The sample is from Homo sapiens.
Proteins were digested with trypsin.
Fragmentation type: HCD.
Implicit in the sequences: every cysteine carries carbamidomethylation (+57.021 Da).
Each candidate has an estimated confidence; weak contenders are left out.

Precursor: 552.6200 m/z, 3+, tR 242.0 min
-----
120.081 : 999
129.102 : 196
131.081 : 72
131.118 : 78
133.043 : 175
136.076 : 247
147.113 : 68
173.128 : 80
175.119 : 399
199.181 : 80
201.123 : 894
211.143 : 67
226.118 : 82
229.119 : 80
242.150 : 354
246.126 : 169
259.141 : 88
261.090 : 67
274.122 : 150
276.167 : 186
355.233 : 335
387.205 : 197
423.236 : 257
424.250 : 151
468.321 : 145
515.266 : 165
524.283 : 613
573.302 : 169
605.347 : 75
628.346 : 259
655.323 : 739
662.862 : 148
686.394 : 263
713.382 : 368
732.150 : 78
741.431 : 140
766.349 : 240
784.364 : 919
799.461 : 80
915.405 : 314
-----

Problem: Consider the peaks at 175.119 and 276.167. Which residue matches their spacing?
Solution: The two peaks differ by 101.048; this matches threonine (T), residue mass 101.048.

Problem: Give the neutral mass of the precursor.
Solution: Neutral mass = 3 × (m/z − 1.00728) = 1654.838 Da.

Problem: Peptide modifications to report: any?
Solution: No, none.

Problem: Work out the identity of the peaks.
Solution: 175.12: y(1), 276.17: y(2), 423.24: y(3), 524.28: y(4), 655.32: y(5), 784.36: y(6), 915.41: y(7), 242.15: b(2), 355.23: b(3), 468.32: b(4), 628.35: b(5), 741.43: b(6), 259.14: y(2)-NH3, 766.35: y(6)-H2O, 246.13: internal LC-CO, 261.09: internal ME, 274.12: internal LC, 387.21: internal LLC, 515.27: internal QLLC, 120.08: imm. F, 133.04: imm. C(cam)

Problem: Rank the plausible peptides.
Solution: IQLLCLMEMTFTR
Estimated confidence: very high

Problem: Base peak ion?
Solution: m/z 120.081 = imm. F; the immonium ion of phenylalanine.